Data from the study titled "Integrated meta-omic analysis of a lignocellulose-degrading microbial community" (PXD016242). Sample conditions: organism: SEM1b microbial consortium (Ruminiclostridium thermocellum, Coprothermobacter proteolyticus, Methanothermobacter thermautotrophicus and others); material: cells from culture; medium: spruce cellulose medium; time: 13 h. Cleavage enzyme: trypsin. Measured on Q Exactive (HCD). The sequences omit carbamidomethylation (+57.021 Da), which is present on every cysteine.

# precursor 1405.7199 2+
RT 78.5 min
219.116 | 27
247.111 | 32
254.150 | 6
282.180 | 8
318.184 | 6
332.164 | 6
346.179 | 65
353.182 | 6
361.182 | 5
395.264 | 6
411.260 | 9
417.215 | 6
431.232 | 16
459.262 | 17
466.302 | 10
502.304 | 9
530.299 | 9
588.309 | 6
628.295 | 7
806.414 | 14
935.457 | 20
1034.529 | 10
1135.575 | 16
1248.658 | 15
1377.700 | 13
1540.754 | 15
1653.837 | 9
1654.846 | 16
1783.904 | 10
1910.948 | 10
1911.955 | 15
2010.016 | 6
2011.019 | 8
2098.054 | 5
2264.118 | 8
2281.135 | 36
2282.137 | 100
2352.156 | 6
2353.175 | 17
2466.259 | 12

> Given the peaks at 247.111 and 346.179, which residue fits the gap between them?
The spacing of 99.068 matches valine (V), whose residue mass is 99.068.

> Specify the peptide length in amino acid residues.
It contains 25 residues.

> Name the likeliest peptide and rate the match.
M(ox)VVLAPSSVQELYELTVEAFNIADR
Estimated confidence: 0.99

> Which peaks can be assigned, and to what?
| m/z | ion |
|---|---|
| 219.116 | a2 |
| 247.111 | b2 |
| 282.180 | b3-CH4SO |
| 318.184 | a3 |
| 346.179 | b3 |
| 361.182 | y3 |
| 395.264 | b4-CH4SO |
| 459.262 | b4 |
| 466.302 | b5-CH4SO |
| 502.304 | a5 |
| 530.299 | b5 |
| 588.309 | y5 |
| 628.295 | internal PSSVQE |
| 806.414 | y7 |
| 935.457 | y8 |
| 1034.529 | y9 |
| 1135.575 | y10 |
| 1248.658 | y11 |
| 1377.700 | y12 |
| 1540.754 | y13 |
| 1653.837 | y14 |
| 1654.846 | y14 isotope |
| 1910.948 | y16 |
| 1911.955 | y16 isotope |
| 2010.016 | y17 |
| 2011.019 | y17 isotope |
| 2264.118 | y20-NH3 |
| 2281.135 | y20 |
| 2352.156 | y21 |
| 2353.175 | y21 isotope |